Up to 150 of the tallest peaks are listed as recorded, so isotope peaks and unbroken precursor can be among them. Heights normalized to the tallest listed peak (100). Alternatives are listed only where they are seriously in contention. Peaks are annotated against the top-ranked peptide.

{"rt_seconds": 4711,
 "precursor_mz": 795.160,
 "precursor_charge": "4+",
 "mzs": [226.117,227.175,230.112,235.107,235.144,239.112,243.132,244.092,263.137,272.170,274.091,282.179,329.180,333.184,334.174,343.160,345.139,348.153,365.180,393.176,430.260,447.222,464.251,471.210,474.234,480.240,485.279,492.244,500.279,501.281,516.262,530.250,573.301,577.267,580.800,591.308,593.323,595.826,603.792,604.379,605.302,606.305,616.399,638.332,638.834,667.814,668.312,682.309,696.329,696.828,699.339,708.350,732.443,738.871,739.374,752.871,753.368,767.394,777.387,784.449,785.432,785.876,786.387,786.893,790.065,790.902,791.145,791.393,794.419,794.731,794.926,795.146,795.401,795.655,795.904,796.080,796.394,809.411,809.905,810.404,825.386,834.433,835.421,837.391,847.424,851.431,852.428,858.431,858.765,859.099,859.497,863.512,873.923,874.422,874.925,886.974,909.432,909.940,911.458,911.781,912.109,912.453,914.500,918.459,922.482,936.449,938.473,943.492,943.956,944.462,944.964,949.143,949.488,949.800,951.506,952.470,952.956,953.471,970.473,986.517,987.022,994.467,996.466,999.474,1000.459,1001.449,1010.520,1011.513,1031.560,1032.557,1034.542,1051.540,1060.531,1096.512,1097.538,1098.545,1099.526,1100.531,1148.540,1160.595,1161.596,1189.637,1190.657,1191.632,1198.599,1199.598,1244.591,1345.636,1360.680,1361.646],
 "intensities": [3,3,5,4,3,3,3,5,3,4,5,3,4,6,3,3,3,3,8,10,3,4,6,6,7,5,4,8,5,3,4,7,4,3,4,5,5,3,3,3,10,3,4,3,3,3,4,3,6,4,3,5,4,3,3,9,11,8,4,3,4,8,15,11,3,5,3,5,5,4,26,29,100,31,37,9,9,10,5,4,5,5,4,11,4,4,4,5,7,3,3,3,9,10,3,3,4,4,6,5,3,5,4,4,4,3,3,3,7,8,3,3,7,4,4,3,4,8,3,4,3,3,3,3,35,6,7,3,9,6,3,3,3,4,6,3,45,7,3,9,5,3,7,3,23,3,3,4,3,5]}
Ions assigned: y2 (333.184), y7 (859.497), y7(2+) (430.260), y9 (1031.560), y10 (1160.595), y10(2+) (580.800), y17(2+) (922.482), y18(2+) (986.517), y23(3+) (858.431), b5 (605.302), b7 (825.386), b9(2+) (530.250), b10(2+) (603.792), b11(2+) (667.814), b12(2+) (696.329), b13(2+) (752.871), b14(2+) (809.411), b15(2+) (873.923), b16(2+) (909.432), b17(2+) (952.956), b25(3+) (911.458), b26(3+) (949.143), y19-NH3(2+) (1051.540), b17-H2O(2+) (943.956), precursor-NH3(4+) (790.902), b5 M+1 (606.305), b11(2+) M+1 (668.312), b12(2+) M+1 (696.828), b13(2+) M+1 (753.368), b14(2+) M+1 (809.905), b14(2+) M+2 (810.404), y23(3+) M+1 (858.765), y23(3+) M+2 (859.099), b15(2+) M+1 (874.422), b15(2+) M+2 (874.925), b16(2+) M+1 (909.940), b17-H2O(2+) M+1 (944.462), b17-H2O(2+) M+2 (944.964), y18(2+) M+1 (987.022), y9 M+1 (1032.557), y10 M+1 (1161.596)
Candidate peptides:
- LRGYDYGPHFQGILEASLEGDSGRLLWK [99%]
Modified residues: none
Elemental formula: C145H217N39O42
Calculated monoisotopic mass: 3176.6043 Da
Explained intensity: 22%
Bond coverage: 16 of 27
Protein: Fatty acid synthase (FASN, P49327)
Location: 996-1023
Organism: Homo sapiens
Observed mass: 3176.611 Da
Probable co-eluting peptide: GTAYVVYEDIFDAK/2 at m/z 795.89, with b3 (230.112), b4 (393.176), y4 (480.240), b5 (492.244), b6 (591.308), y5 (593.323), y6 (708.350), y7 (837.391), y8 (1000.459), y9 (1099.526), y10 (1198.599)

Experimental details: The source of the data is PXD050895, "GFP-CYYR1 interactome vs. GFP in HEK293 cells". The biological source of the sample is Homo sapiens. The sample: strain: HEK293; material: cell lysate; extract: GFP-Trap affinity pull-down. The proteins had been digested by trypsin. Peptides were fragmented with HCD and the spectra were recorded on Q Exactive HF-X.